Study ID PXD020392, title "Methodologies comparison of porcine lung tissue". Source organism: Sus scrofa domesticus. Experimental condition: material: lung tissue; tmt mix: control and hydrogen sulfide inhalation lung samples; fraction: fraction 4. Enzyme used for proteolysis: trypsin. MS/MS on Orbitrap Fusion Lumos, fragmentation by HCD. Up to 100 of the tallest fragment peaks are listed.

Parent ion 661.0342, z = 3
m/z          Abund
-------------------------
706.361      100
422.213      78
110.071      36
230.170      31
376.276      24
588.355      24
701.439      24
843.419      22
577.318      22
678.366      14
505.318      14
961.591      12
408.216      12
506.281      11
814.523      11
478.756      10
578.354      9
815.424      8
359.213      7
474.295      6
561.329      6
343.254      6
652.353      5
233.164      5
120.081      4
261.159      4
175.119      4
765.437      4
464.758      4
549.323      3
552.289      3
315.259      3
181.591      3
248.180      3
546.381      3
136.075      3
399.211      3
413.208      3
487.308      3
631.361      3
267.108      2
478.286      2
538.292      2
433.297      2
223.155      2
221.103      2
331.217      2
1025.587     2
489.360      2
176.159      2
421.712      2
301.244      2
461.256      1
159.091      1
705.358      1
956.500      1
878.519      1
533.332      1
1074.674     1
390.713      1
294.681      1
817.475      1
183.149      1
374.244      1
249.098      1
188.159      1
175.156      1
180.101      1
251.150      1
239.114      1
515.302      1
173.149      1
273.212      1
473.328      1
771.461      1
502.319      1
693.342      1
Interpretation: (tmt)-EFAEHIFLLM(ox)EK(tmt)
Confidence in the match: 99%
Elemental formula: C87[13C]8H147N17[15N]2O24S; Calculated mass: 1980.0796 Da; Bonds covered: 11 of 11; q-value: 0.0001; Precursor neutral mass: 1980.081 Da; Residues the ladder does not order: none
Peak annotations:
m/z 706.361: b4
m/z 422.213: b5^2
m/z 110.071: H immonium
m/z 230.170: tag ion
m/z 376.276: y1
m/z 588.355: y3-64
m/z 701.439: y4-64
m/z 843.419: b5
m/z 577.318: b3
m/z 678.366: a4
m/z 505.318: y2
m/z 961.591: y6-64
m/z 506.281: b2
m/z 814.523: y5-64
m/z 478.756: b6^2
m/z 815.424: a5
m/z 359.213: b1
m/z 561.329: y7-17^2
m/z 652.353: y3
m/z 233.164: internal-IF-28
m/z 120.081: F immonium
m/z 261.159: internal-IF
m/z 765.437: y4
m/z 549.323: a3
m/z 552.289: b7^2
m/z 413.208: b5-18^2
m/z 487.308: y2-18
m/z 267.108: internal-EH
m/z 478.286: a2
m/z 223.155: internal-HI-28
m/z 331.217: a1
m/z 1025.587: y6
m/z 956.500: b6
m/z 878.519: y5
m/z 1074.674: y7-64
m/z 374.244: internal-IFL
m/z 249.098: internal-EH-18
m/z 251.150: internal-HI
m/z 239.114: internal-EH-28